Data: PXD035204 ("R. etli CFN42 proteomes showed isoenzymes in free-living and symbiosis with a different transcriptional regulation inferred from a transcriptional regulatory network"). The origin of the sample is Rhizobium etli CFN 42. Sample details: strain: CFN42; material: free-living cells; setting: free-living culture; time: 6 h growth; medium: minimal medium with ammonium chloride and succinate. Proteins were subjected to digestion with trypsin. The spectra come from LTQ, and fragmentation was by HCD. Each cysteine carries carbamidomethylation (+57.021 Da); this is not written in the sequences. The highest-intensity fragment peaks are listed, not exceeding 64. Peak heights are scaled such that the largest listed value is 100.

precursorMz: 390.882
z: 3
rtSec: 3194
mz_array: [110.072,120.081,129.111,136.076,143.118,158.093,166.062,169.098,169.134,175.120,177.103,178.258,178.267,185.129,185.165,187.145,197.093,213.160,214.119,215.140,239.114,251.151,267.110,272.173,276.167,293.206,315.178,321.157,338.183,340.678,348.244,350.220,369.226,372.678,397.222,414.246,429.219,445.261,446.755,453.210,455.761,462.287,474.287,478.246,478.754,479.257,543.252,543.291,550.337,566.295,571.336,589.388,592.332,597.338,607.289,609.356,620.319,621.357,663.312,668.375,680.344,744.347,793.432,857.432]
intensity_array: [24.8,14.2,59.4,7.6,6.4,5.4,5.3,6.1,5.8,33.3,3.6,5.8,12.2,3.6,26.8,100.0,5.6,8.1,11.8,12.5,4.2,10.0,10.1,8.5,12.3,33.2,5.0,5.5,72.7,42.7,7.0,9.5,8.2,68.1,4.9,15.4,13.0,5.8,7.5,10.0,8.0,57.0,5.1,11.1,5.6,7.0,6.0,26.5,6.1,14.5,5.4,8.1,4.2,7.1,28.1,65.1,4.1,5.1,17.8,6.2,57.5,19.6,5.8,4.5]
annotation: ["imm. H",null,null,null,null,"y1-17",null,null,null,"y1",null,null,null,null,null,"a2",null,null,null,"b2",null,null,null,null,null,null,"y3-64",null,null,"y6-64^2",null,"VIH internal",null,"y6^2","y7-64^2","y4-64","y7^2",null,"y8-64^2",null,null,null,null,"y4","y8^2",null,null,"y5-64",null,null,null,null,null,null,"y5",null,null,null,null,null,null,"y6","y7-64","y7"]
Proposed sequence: TLVIHEVM(+15.99)GR
Conf.: very strong
Modifications: oxidation on M8 | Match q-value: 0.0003 | Source protein: Pyrophosphate--fructose 6-phosphate 1-phosphotransferase (pfk, Q2K6A6) | Measured neutral mass: 1169.624 Da